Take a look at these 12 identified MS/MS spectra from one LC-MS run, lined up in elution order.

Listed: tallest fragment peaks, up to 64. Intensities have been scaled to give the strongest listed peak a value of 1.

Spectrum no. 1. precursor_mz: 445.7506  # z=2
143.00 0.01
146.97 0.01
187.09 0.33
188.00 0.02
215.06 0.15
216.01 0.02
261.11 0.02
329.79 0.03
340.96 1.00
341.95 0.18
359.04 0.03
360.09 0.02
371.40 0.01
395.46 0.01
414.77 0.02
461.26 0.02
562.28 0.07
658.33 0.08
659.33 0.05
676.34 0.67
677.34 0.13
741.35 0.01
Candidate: TINTTVNK
P(correct): 99%
Elemental formula: C37H67N11O14
Mass error: -0.3 ppm
Measured neutral mass: 889.487 Da
Fragment assignments:
  187.09 a2
  215.06 b2
  261.11 y2
  329.79 y6-18^2
  461.26 y4
  562.28 y5
  658.33 y6-18
  676.34 y6
  677.34 y6 iso1

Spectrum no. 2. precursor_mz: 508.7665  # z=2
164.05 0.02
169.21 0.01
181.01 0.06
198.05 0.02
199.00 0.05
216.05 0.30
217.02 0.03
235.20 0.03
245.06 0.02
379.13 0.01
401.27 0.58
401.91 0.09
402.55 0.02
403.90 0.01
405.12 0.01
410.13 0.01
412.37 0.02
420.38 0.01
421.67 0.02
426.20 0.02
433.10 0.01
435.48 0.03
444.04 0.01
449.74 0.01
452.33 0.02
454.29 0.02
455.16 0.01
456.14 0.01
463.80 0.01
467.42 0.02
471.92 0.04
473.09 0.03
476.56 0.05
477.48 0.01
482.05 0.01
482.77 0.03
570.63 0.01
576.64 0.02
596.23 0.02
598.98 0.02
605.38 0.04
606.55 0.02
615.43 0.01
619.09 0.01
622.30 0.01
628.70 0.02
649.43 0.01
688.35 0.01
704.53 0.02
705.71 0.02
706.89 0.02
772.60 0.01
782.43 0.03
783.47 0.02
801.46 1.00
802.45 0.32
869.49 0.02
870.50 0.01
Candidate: SQPVEKISE
P(correct): 99%
Elemental formula: C43H73N11O17
Mass error: -0.1 ppm
Measured neutral mass: 1015.518 Da
Fragment assignments:
  199.00 b2-17
  216.05 b2
  235.20 y2
  401.27 y7^2
  435.48 b8^2
  605.38 y5
  606.55 y5 iso1
  704.53 y6
  782.43 b7
  801.46 y7
  802.45 y7 iso1

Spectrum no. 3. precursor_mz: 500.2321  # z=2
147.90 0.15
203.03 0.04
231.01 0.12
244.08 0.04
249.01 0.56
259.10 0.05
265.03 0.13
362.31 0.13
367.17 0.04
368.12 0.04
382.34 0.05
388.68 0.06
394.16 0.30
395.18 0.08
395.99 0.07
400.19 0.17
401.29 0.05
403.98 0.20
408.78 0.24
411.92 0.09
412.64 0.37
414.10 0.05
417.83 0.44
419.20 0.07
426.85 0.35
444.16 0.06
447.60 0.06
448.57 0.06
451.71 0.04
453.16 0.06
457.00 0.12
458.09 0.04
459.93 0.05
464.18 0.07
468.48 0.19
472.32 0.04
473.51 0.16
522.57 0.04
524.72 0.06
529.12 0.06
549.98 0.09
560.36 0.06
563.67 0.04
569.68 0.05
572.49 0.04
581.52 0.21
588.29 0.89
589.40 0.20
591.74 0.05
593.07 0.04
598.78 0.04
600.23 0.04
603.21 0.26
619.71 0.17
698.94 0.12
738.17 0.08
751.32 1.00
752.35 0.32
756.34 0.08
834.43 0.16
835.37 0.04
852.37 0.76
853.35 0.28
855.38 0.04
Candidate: SGVRGMYTE
P(correct): 99%
Elemental formula: C41H66N12O15S
Mass error: +0.5 ppm
Measured neutral mass: 998.450 Da
Fragment assignments:
  147.90 y1
  231.01 y2-18
  244.08 b3
  249.01 y2
  394.16 y3-18
  395.18 y3-18 iso1
  400.19 b4
  401.29 b4 iso1
  426.85 b8^2
  588.29 b6
  589.40 b6 iso1
  600.23 y5
  751.32 b7
  752.35 b7 iso1
  756.34 y6
  834.43 b8-18
  852.37 b8
  853.35 b8 iso1
  855.38 y7

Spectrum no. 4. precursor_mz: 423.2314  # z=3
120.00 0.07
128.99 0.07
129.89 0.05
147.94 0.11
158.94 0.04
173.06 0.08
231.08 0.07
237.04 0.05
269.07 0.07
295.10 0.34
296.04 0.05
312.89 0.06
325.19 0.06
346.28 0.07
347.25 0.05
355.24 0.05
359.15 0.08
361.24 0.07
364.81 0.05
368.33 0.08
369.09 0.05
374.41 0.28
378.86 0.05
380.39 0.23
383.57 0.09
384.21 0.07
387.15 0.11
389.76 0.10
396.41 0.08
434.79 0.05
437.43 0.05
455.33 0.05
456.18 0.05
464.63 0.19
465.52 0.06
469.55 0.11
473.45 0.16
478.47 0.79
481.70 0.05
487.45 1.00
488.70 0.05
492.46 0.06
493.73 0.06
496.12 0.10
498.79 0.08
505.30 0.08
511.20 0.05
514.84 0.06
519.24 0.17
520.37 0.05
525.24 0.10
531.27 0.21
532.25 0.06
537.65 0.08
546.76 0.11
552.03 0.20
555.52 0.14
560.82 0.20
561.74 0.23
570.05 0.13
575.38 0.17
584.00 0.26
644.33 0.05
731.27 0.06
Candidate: TGLKHSLVHFE
P(correct): 99%
Elemental formula: C58H90N16O16
Mass error: +0.2 ppm
Measured neutral mass: 1266.672 Da
Fragment assignments:
  120.00 imm(F)
  147.94 y1
  158.94 b2
  295.10 y2
  374.41 b10^3
  389.76 y10^3
  434.79 y7^2
  478.47 b9-18^2
  487.45 b9^2
  498.79 y8^2
  519.24 b5-18
  520.37 b5-18 iso1
  531.27 y4
  532.25 y4 iso1
  552.03 b10-18^2
  555.52 y9^2
  560.82 b10^2
  584.00 y10^2
  644.33 y5
  731.27 y6

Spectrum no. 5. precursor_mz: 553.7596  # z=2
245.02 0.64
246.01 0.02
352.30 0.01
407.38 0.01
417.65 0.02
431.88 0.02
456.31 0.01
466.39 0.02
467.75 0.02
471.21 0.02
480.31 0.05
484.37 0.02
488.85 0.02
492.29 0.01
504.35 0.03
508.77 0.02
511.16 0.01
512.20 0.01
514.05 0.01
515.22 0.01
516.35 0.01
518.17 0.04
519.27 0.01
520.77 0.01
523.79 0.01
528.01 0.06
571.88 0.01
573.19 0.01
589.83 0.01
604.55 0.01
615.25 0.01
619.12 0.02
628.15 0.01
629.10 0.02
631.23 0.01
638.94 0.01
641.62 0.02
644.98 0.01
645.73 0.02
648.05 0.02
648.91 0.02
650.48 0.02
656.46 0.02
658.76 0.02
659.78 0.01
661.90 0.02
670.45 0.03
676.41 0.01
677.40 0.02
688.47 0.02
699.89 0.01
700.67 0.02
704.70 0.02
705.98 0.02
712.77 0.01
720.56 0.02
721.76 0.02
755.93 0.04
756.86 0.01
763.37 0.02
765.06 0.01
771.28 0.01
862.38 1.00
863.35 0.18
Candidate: GDYAERAVPE
P(correct): 99%
Elemental formula: C47H71N13O18
Mass error: +0.6 ppm
Measured neutral mass: 1105.505 Da
Fragment assignments:
  245.02 y2
  467.75 y8^2
  480.31 b9^2
  518.17 b5-18
  519.27 b5-18 iso1
  763.37 b7
  862.38 b8
  863.35 b8 iso1

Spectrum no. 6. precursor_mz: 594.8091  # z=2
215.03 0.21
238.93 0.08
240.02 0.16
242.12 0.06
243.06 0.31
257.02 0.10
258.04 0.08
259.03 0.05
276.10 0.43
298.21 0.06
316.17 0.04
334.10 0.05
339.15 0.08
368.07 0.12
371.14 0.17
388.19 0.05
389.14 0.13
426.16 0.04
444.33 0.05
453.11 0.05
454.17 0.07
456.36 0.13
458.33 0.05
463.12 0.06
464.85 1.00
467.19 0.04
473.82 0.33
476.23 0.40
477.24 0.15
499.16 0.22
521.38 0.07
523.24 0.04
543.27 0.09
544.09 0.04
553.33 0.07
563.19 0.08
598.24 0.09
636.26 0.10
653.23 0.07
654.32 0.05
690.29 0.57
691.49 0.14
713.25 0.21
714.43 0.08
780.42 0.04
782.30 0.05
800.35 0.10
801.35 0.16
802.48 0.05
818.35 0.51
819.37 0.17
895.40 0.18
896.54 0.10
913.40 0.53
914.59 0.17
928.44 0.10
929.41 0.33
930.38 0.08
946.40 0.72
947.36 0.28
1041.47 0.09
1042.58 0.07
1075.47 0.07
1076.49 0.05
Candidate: LEQQVDSLKE
P(correct): 99%
Elemental formula: C50H85N13O20
Mass error: +0.2 ppm
Measured neutral mass: 1187.604 Da
Fragment assignments:
  215.03 a2
  243.06 b2
  276.10 y2
  371.14 b3
  389.14 y3
  464.85 y8-18^2
  473.82 y8^2
  476.23 y4
  477.24 y4 iso1
  499.16 b4
  598.24 b5
  690.29 y6
  691.49 y6 iso1
  713.25 b6
  714.43 b6 iso1
  782.30 b7-18
  800.35 b7
  801.35 y7-17
  802.48 y7-17 iso1
  818.35 y7
  819.37 y7 iso1
  895.40 b8-18
  896.54 b8-18 iso1
  913.40 b8
  914.59 b8 iso1
  928.44 y8-18
  929.41 y8-17
  930.38 y8-17 iso1
  946.40 y8
  947.36 y8 iso1
  1041.47 b9
  1042.58 b9 iso1
  1075.47 y9
  1076.49 y9 iso1

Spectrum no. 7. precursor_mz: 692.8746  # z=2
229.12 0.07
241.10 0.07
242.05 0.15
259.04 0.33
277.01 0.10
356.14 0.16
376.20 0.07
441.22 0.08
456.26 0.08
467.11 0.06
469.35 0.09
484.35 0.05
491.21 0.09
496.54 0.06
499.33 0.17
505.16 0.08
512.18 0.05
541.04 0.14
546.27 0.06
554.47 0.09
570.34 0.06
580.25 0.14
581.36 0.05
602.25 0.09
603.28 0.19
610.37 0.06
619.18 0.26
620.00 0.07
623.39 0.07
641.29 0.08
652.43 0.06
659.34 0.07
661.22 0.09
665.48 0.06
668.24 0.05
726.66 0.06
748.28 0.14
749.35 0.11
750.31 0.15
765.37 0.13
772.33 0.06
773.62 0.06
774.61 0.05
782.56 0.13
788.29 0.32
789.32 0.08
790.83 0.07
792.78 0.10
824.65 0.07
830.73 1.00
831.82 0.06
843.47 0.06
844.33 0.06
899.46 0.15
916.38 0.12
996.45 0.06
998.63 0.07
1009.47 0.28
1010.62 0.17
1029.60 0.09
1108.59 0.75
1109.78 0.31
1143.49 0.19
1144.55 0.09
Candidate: LQNLQGQKVVEE
P(correct): 99%
Elemental formula: C59H101N17O21
Mass error: -0.8 ppm
Measured neutral mass: 1383.735 Da
Fragment assignments:
  242.05 b2
  259.04 y2-18
  277.01 y2
  356.14 b3
  376.20 y3
  441.22 a4
  580.25 b5-17
  581.36 b5-17 iso1
  603.28 y5
  765.37 b7-17
  788.29 y7
  789.32 y7 iso1
  899.46 y8-17
  916.38 y8
  1009.47 b9
  1010.62 b9 iso1
  1029.60 y9
  1108.59 b10
  1109.78 b10 iso1
  1143.49 y10
  1144.55 y10 iso1

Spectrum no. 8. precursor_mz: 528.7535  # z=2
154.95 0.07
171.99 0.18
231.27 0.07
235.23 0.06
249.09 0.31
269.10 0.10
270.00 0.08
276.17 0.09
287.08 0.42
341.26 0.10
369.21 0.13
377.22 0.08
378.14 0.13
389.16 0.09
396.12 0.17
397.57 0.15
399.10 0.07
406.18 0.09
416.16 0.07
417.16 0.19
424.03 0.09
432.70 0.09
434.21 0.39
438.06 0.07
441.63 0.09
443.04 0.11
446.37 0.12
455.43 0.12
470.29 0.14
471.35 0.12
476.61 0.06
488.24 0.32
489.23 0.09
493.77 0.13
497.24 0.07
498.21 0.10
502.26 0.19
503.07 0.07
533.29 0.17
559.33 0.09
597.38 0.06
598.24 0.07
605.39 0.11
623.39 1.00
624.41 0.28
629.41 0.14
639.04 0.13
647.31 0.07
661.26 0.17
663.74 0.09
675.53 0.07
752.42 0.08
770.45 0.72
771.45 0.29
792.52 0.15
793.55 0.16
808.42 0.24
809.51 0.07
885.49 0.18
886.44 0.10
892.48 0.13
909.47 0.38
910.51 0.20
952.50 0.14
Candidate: NGDFVKFTE
P(correct): 99%
Elemental formula: C48H69N11O16
Mass error: +0.1 ppm
Measured neutral mass: 1055.492 Da
Fragment assignments:
  154.95 b2-17
  171.99 b2
  249.09 y2
  269.10 b3-18
  287.08 b3
  378.14 y3-18
  396.12 y3
  406.18 a4
  416.16 b4-18
  417.16 b4-17
  434.21 b4
  455.43 b8^2
  533.29 b5
  605.39 y5-18
  623.39 y5
  624.41 y5 iso1
  661.26 b6
  752.42 y6-18
  770.45 y6
  771.45 y6 iso1
  808.42 b7
  809.51 b7 iso1
  885.49 y7
  886.44 y7 iso1
  892.48 b8-17
  909.47 b8
  910.51 b8 iso1

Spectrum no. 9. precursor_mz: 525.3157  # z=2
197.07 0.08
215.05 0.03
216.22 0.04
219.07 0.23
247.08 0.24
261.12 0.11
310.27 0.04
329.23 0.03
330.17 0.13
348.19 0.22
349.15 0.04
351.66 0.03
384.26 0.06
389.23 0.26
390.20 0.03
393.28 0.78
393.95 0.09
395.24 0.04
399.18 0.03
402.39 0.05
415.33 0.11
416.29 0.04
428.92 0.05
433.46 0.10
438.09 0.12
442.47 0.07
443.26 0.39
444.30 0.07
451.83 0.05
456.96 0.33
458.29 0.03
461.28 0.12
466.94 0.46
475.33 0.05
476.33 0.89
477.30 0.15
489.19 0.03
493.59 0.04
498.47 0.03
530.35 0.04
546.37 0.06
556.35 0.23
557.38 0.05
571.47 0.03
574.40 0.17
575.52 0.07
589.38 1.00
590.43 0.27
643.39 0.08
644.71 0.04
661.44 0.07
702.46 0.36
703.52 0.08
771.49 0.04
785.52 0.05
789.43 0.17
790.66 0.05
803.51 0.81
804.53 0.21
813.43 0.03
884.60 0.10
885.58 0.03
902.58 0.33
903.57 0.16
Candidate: VFTLLSKLE
P(correct): 99%
Elemental formula: C50H84N10O14
Mass error: -0.0 ppm
Measured neutral mass: 1048.617 Da
Fragment assignments:
  219.07 a2
  247.08 b2
  261.12 y2
  330.17 b3-18
  348.19 b3
  389.23 y3
  390.20 y3 iso1
  402.39 y7^2
  443.26 b4-18
  444.30 b4-18 iso1
  458.29 y4-18
  461.28 b4
  466.94 y8-18^2
  476.33 y4
  477.30 y4 iso1
  546.37 a5
  556.35 b5-18
  557.38 b5-18 iso1
  574.40 b5
  575.52 b5 iso1
  589.38 y5
  590.43 y5 iso1
  643.39 b6-18
  661.44 b6
  702.46 y6
  703.52 y6 iso1
  771.49 b7-18
  785.52 y7-18
  789.43 b7
  803.51 y7
  804.53 y7 iso1
  884.60 b8-18
  902.58 b8
  903.57 b8 iso1

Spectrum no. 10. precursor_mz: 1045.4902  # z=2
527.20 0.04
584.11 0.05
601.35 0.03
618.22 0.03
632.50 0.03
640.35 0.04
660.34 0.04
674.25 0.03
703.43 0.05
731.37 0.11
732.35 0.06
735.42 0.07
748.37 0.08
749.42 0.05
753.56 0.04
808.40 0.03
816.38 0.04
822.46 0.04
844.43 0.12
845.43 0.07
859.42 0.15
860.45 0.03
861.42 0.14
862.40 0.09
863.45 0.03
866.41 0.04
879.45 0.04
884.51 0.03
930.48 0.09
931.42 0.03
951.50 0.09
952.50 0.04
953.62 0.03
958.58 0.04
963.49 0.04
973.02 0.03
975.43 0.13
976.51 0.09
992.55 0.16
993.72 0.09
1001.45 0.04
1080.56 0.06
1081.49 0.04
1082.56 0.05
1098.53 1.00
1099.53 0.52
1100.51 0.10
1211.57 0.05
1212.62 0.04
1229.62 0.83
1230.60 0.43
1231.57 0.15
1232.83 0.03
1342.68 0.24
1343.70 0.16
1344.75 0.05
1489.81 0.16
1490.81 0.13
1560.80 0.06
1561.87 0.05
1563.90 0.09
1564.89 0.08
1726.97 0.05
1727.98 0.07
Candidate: ALNC(+57.02)AAFIMPAAKGFYSEE
P(correct): 99%
Elemental formula: C94H140N22O28S2
Mass error: +0.5 ppm
Measured neutral mass: 2088.966 Da
Fragment assignments:
  527.20 y4
  601.35 b6
  674.25 y5
  731.37 y6 or b7-17
  748.37 b7
  749.42 b7 iso1
  816.38 y15^2
  844.43 b8-17
  845.43 b8-17 iso1
  859.42 y7
  860.45 y7 iso1
  861.42 b8
  862.40 b8 iso1
  930.48 y8
  931.42 y8 iso1
  975.43 b9-17
  976.51 b9-17 iso1
  992.55 b9
  993.72 b9 iso1
  1001.45 y9
  1080.56 y10-18
  1098.53 y10
  1099.53 y10 iso1
  1211.57 y11-18
  1229.62 y11
  1230.60 y11 iso1
  1342.68 y12
  1343.70 y12 iso1
  1489.81 y13
  1490.81 y13 iso1
  1560.80 y14
  1561.87 y14 iso1
  1563.90 b15
  1564.89 b15 iso1
  1726.97 b16
  1727.98 b16 iso1

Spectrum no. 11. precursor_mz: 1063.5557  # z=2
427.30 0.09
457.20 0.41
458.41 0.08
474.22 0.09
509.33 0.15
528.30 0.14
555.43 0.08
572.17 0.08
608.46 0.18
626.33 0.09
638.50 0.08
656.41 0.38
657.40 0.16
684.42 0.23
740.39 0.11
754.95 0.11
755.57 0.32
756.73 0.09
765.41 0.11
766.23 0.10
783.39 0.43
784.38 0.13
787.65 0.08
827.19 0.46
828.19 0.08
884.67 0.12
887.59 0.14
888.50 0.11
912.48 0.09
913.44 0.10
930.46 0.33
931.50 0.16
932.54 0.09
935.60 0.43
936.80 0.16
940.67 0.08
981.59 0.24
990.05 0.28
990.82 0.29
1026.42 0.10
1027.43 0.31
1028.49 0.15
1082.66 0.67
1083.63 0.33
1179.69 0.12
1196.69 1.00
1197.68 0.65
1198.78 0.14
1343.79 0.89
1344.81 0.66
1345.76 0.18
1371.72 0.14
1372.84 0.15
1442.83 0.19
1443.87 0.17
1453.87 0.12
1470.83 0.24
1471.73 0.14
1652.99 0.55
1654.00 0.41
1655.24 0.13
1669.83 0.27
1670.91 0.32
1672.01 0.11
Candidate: SEQEPLVFNPTEVKAPLVE
P(correct): 99%
Elemental formula: C96H152N22O32
Mass error: +1.2 ppm
Measured neutral mass: 2125.097 Da
Fragment assignments:
  457.20 b4-17 or y4
  474.22 b4
  528.30 y5
  638.50 y6-18
  656.41 y6
  657.40 y6 iso1
  684.42 b6
  755.57 y7
  756.73 y7 iso1
  765.41 b7-18
  783.39 b7
  784.38 b7 iso1
  827.19 y15^2
  884.67 y8
  912.48 b8-18
  913.44 b8-17
  930.46 b8
  931.50 b8 iso1
  940.67 b17^2
  990.05 b18^2
  1082.66 y10
  1083.63 y10 iso1
  1179.69 y11-17
  1196.69 y11
  1197.68 y11 iso1
  1343.79 y12
  1344.81 y12 iso1
  1371.72 b12
  1372.84 b12 iso1
  1442.83 y13
  1443.87 y13 iso1
  1470.83 b13
  1471.73 b13 iso1
  1652.99 y15
  1654.00 y15 iso1
  1669.83 b15
  1670.91 b15 iso1

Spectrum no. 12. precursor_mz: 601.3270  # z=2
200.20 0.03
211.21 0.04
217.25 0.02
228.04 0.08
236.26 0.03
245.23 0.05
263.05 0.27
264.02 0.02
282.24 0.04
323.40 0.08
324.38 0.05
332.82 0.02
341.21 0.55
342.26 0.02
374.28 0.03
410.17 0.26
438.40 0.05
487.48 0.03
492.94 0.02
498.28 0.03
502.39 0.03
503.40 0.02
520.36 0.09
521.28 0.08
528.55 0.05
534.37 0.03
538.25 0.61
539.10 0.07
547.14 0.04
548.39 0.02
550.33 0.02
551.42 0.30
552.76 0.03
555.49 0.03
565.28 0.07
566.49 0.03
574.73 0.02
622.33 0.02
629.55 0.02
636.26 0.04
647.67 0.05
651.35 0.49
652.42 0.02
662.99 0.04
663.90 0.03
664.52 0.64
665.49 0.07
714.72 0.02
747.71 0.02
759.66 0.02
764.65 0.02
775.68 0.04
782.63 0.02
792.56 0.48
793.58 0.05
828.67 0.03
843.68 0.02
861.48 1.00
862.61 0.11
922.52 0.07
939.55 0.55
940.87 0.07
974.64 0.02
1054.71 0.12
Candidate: NLLPILQFDE
P(correct): 99%
Elemental formula: C56H88N12O17
Mass error: +0.3 ppm
Measured neutral mass: 1200.639 Da
Fragment assignments:
  200.20 a2
  211.21 b2-17
  228.04 b2
  263.05 y2
  323.40 b3-18
  341.21 b3
  410.17 y3
  438.40 b4
  520.36 y4-18
  534.37 b5-17
  538.25 y4
  539.10 y4 iso1
  551.42 b5
  651.35 y5
  652.42 y5 iso1
  664.52 b6
  665.49 b6 iso1
  792.56 b7
  793.58 b7 iso1
  861.48 y7
  862.61 y7 iso1
  922.52 b8-17
  939.55 b8
  974.64 y8
  1054.71 b9

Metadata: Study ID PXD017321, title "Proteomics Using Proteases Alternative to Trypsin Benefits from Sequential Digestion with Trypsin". The sample material stems from Schizosaccharomyces pombe OY26. Spectra were recorded on LTQ Orbitrap Elite using CID fragmentation. Fragments were measured at unit resolution, so match them within 0.5 m/z.